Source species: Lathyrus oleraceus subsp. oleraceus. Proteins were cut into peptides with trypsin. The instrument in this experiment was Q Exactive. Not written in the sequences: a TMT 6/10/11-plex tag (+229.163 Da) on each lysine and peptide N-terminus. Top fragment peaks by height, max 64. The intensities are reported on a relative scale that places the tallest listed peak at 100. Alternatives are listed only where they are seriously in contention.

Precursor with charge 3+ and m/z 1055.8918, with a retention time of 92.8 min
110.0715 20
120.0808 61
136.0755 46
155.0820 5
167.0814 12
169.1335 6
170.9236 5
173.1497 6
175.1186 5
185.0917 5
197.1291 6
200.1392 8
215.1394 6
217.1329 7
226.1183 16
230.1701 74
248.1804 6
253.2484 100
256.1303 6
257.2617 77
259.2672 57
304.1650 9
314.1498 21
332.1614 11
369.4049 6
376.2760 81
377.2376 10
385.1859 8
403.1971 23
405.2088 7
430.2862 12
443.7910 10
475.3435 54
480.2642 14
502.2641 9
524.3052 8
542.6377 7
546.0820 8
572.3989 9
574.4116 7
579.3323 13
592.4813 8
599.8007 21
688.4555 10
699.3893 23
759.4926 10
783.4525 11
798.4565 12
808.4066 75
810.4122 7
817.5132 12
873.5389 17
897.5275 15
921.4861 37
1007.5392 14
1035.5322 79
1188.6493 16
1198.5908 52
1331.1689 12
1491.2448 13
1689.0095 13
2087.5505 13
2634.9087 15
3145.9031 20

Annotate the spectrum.
ion	m/z
y1	376.2760
y2	475.3435
y3	574.4116
y4	688.4555
y5	759.4926
y7	873.5389
b2	480.2642
b3	579.3323
b5	808.4066
b6	921.4861
b7	1035.5322
b8	1198.5908
a7	1007.5392
internal-PS-H2O	167.0814
internal-PS	185.0917
internal-PSF-H2O	314.1498
internal-PSF	332.1614
internal-PSFA	403.1971
internal-PSFAV	502.2641
imm. F	120.0808
imm. Y	136.0755
intact tag	230.1701

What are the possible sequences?
YSVNDLNYPSFAVVFDTMGGANVVK, probability 90%